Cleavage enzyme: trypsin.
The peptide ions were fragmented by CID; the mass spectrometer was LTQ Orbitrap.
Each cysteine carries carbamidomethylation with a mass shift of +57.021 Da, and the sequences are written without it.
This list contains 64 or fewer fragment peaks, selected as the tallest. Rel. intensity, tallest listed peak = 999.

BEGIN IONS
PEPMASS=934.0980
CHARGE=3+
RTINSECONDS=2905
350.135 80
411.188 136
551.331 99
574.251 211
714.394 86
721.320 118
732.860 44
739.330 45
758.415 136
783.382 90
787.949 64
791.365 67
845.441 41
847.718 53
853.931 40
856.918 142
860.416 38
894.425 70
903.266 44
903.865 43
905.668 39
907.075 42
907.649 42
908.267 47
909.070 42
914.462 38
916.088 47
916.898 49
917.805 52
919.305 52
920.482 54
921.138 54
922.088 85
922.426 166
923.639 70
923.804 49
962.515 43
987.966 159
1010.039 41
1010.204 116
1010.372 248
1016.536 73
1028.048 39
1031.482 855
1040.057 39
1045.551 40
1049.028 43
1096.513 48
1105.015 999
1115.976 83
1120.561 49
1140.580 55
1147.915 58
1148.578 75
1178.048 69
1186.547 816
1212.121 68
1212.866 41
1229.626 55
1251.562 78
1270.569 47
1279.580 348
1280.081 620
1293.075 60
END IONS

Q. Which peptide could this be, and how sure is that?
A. ELGEYFSDFFTSQTGETFYPHVAK
Chance of being right: 99%

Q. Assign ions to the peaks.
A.
551.331 → y5
714.394 → y6
962.515 → y8
1148.578 → y10
732.860 → y13++
783.382 → y14++
856.918 → y15++
987.966 → y17++
1031.482 → y18++
1105.015 → y19++
1186.547 → y20++
1279.580 → y22++
739.330 → b6
1096.513 → y19-NH3++
1270.569 → y22-H2O++
411.188 → b4-H2O
574.251 → b5-H2O
721.320 → b6-H2O
350.135 → internal GEY
1280.081 → y22++ 13C

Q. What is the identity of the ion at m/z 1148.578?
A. For m/z 1148.578, the assignment is y10: the last 10 residues (GETFYPHVAK), charge 1+.

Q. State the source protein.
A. UPF0637 protein SAV1106 (SAV1106, Q931T8), residues 36 to 59.